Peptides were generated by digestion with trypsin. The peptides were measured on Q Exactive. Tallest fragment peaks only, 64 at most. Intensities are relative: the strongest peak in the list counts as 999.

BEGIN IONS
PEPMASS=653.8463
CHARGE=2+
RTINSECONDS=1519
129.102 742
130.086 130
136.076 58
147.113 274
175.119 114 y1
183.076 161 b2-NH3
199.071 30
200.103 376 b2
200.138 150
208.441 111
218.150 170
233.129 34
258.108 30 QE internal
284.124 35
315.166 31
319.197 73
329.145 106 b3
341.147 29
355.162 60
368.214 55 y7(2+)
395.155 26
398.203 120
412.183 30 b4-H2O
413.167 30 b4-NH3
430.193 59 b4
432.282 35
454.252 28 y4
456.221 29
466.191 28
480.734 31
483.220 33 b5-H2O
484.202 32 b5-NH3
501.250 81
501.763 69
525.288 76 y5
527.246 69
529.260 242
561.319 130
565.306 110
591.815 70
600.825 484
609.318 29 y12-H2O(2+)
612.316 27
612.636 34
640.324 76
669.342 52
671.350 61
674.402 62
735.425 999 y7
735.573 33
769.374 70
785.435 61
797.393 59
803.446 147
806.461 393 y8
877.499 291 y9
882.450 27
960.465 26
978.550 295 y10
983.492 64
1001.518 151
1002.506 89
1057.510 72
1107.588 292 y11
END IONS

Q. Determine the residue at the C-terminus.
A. Residue: arginine (R).

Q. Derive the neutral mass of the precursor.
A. A neutral mass of 1305.678 Da follows from (m/z − 1.00728) × 2.

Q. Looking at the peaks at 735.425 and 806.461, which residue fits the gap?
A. With a residue mass of 71.037, alanine (A) matches the gap of 71.036.

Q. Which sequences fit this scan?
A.
1) AQETAAPIAAAHR (prob. 99%)

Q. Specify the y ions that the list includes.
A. y1, y4, y5, y7, y8, y9, y10 and y11.

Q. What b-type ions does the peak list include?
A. b2, b3 and b4.